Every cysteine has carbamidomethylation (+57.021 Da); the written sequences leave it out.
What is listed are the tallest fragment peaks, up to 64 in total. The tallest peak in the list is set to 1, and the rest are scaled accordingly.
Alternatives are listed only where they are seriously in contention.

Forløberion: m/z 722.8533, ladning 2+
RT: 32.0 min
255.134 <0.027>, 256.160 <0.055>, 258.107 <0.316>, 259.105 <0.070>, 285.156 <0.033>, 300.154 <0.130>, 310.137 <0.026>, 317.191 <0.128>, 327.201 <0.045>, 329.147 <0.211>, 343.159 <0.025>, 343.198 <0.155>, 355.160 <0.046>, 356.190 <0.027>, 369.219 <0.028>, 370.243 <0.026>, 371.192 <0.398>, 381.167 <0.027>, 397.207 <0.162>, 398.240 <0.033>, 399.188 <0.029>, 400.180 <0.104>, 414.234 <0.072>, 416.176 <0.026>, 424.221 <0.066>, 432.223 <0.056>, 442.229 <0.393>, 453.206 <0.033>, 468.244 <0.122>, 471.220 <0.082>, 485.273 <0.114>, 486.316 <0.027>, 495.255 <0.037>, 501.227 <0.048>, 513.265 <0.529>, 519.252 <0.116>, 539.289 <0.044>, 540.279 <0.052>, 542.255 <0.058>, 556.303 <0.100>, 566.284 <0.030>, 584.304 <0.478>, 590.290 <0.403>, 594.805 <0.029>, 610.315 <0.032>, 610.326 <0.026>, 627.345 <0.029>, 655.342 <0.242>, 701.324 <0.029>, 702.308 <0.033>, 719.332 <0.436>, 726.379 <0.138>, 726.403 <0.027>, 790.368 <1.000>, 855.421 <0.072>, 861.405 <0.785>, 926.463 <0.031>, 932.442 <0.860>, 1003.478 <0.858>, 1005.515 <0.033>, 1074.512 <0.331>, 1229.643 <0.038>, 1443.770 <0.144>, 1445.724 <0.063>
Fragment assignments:
mz,ion
258.107,b3
285.156,int. AAAA
300.154,int. ADL
317.191,y3
327.201,int. LAAA
343.159,int. AAAE
343.198,a4
371.192,b4
414.234,a5
424.221,b5-18
432.223,y4
442.229,b5
485.273,a6
495.255,b6-18
513.265,b6
519.252,y5
584.304,b7
590.290,y6
627.345,a8
655.342,b8
701.324,y7-18
702.308,y7-17
719.332,y7
726.379,b9
790.368,y8
855.421,b10
861.405,y9
926.463,b11
932.442,y10
1003.478,y11
1074.512,y12
Suggested sequence: AADLAAAAAEASDAAR (confidence 99%)
Mods: none
Precursor error: -2.3 ppm
Matched intensity: 82%
Cleavages seen: 11 of 15
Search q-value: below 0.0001
Protein: Polar localization protein TipN (tipN, A0A0H3C899)
Residues: 346-361
Species: Caulobacter vibrioides
Order not shown by the fragments: A1-D3, A14-R16

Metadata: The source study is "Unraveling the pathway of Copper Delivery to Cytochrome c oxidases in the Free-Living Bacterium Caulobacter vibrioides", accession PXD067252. The sample was obtained from Caulobacter vibrioides NA1000. Recorded for this sample: strain: NA1000; material: whole cells. The sample was digested using trypsin. Run on timsTOF Pro.